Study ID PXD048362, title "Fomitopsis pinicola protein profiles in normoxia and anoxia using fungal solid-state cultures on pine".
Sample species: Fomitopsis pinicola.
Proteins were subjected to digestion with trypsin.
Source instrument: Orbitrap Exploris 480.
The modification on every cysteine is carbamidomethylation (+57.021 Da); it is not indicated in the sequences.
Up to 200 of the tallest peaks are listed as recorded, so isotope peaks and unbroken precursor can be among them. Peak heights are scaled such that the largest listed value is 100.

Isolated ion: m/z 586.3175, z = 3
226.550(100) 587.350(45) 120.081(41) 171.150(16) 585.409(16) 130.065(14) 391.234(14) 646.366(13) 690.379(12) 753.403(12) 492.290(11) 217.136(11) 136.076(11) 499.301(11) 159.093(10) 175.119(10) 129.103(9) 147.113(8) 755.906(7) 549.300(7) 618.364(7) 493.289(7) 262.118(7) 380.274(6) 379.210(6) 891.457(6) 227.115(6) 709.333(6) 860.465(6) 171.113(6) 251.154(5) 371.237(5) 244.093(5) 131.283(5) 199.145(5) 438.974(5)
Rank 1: HIQIFNLSNPTTPFK (99%)
Formula: C82H125N21O22 | Monoisotopic mass: 1755.9308 Da | Error: -0.1 ppm | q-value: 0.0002 | Order not shown by the fragments: H1-I2, F5-N6, S8-N9, P10-T12, P13-F14
Fragment assignments:
imm F: 120.081
y1-H2O: 129.103
y1: 147.113
b2: 251.154
b3: 379.210
y3: 391.234
b4: 492.290
b4 iso1: 493.289
y6: 690.379
b6: 753.403
y8: 891.457
Probable co-eluting peptide: RTIQFVDWCPTGFK, charge 3, m/z 585.63; its peaks: b3 371.237, b4 499.301, y5 549.300, b5 646.366, y6 709.333, b7 860.465